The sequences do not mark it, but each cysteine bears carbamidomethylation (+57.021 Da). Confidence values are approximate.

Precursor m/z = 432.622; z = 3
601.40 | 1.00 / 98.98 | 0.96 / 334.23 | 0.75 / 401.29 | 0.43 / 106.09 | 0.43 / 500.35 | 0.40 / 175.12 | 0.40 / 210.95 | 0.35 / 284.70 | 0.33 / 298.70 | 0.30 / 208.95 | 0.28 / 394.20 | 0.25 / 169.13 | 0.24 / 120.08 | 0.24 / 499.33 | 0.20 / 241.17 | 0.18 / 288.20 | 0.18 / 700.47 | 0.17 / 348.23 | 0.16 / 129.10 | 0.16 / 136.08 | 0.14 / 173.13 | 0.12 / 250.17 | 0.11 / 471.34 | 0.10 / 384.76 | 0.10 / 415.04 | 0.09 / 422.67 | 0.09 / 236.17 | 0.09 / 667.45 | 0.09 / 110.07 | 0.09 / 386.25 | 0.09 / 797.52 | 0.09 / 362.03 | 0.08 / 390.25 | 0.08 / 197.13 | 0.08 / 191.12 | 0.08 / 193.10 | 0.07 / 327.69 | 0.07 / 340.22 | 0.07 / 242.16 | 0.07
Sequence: TRKLPVTVLLR
P(correct): 99%
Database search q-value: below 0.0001 | Precursor neutral mass: 1294.844 Da | Order not fixed by the main ion series: T1-K3
Peak identities: {"175.12": "y1+", "288.20": "y2+", "401.29": "y3+", "500.35": "y4+", "601.40": "y5+", "700.47": "y6+", "797.52": "y7+", "386.25": "b3+", "499.33": "b4+", "250.17": "b4++", "298.70": "b5++", "348.23": "b6++", "390.25": "y7-H2O++", "241.17": "b4-H2O++", "471.34": "a4+", "169.13": "internal-PV-CO", "197.13": "internal-PV"}

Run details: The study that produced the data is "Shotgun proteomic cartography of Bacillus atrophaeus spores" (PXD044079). Sample origin: Bacillus atrophaeus ATCC 9372. The sample: strain: ATCC 9372; material: spores; extract: SDS-PAGE single band, trypsin digest. The proteins underwent trypsin digestion. Note that the instrument was Q Exactive HF.